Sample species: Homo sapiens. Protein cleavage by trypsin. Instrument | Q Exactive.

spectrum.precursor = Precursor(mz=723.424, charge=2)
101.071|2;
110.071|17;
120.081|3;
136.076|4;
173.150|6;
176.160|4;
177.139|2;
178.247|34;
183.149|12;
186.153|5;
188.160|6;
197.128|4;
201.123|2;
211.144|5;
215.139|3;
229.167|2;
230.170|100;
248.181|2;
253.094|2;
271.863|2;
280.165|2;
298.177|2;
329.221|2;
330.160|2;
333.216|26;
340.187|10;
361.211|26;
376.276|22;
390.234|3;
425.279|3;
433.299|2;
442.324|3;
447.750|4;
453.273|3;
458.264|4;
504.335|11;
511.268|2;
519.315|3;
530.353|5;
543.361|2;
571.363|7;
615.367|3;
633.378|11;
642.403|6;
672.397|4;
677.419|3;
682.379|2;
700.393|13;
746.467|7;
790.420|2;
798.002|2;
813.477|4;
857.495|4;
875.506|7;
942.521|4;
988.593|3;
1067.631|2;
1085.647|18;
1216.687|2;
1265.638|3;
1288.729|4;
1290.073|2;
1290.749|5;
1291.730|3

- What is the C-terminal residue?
  The residue is lysine (K).

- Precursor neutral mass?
  Neutral mass = 2 × (m/z − 1.00728) = 1444.833 Da.

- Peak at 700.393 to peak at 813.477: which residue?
  Taking the difference yields 113.084, in agreement with leucine or isoleucine (L/I), residue mass 113.084.

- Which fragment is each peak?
  - 101.07: imm Q
- 230.17: intact tag
- 333.22: a(1)
- 340.19: internal PIE
- 361.21: b(1)
- 376.28: y(1)
- 453.27: internal PIEI
- 458.26: b(2)
- 504.34: y(2)
- 615.37: y(3)-H2O
- 633.38: y(3)
- 672.40: a(4)
- 682.38: b(4)-H2O
- 700.39: b(4)
- 746.47: y(4)
- 813.48: b(5)
- 857.50: y(5)-H2O
- 875.51: y(5)
- 942.52: b(6)
- 988.59: y(6)
- 1067.63: y(7)-H2O
- 1085.65: y(7)

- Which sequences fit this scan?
  - [TMT6plex]-MPIEIEQK[TMT6plex] 99%

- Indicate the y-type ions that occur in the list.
  y1, y2, y3, y4, y5, y6 and y7.

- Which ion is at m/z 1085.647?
  m/z 1085.647 represents y(7), namely the last 7 residues (PIEIEQK), charge 1+.

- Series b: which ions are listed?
  b1, b2, b4, b5 and b6.

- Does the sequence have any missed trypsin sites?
  None were missed.